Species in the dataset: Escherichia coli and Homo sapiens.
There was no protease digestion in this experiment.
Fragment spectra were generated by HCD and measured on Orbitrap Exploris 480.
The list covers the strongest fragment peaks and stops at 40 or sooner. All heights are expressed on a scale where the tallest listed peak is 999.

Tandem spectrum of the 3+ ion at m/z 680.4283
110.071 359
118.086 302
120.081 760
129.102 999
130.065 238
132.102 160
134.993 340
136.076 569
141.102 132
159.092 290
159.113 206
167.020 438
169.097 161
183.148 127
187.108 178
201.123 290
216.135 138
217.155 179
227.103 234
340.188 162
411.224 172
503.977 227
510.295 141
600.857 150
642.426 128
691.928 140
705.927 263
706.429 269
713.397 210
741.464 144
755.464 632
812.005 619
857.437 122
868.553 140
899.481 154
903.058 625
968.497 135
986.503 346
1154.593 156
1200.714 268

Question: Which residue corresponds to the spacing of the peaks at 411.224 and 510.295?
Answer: Spacing 99.071 -> valine (V), residue mass 99.068.

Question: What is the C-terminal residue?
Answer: Valine, V.

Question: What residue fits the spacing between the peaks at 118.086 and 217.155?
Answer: Measured gap 99.069 versus residue mass 99.068: a match to valine (V).

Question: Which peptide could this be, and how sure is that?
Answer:
1. PELAVQKVVVHPLVLLSVV	99%

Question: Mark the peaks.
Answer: 110.071 immonium H | 118.086 y1 | 217.155 y2 | 227.103 b2 | 340.188 b3 | 411.224 b4 | 510.295 b5 | 600.857 b11^2 | 705.927 b13^2 | 706.429 b13^2 M+1 | 755.464 b14^2 | 812.005 b15^2 | 868.553 b16^2 | 903.058 b17-18^2 | 1200.714 b11

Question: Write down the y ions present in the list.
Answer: y1 and y2.